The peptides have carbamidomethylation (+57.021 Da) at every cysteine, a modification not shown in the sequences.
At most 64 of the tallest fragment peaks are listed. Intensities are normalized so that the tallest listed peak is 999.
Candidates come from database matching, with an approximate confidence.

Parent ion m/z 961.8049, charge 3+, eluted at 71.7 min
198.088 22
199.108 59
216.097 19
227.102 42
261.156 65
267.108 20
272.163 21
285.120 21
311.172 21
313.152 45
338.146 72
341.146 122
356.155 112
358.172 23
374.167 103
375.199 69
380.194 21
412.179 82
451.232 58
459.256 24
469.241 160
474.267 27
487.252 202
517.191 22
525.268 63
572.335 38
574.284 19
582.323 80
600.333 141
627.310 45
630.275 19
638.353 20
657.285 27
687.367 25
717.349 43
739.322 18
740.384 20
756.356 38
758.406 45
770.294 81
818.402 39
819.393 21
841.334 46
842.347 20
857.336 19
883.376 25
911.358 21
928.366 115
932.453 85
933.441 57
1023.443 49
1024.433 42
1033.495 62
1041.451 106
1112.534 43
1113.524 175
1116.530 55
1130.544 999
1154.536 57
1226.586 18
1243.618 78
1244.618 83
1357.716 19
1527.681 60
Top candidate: GSASAIISAN(deam)GGEPENALIPTNTNEVNGGK
Estimated confidence: 85%
Calculated mass: 2882.3894 Da
Mass error: +1.2 ppm
Explained intensity: 72%
Ions assigned: {"b3-H2O": 198.09, "internal PT": 199.11, "b3": 216.10, "internal EP": 227.10, "y3": 261.16, "internal SAI": 272.16, "b4-H2O": 285.12, "internal PTN": 313.15, "internal PEN": 341.15, "b5-H2O": 356.16, "y4-NH3": 358.17, "b5": 374.17, "y4": 375.20, "a6": 459.26, "b6-H2O": 469.24, "y5": 474.27, "b6": 487.25, "internal PENAL": 525.27, "b7-H2O": 582.32, "b7": 600.33, "internal PENALI": 638.35, "internal PTNTNE": 657.29, "b8": 687.37, "y7": 717.35, "b9": 758.41, "y8": 818.40, "y9": 932.45, "y10": 1033.50, "y11-H2O": 1112.53, "y11-NH3": 1113.52, "y11": 1130.54, "y12": 1243.62, "y12 isotope": 1244.62, "b17": 1527.68}

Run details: In terms of species, the sample is from Microbacterium sp. Experimental condition: strain: HG3. The proteins were cleaved with trypsin. Measurements were performed with Q Exactive HF as the instrument.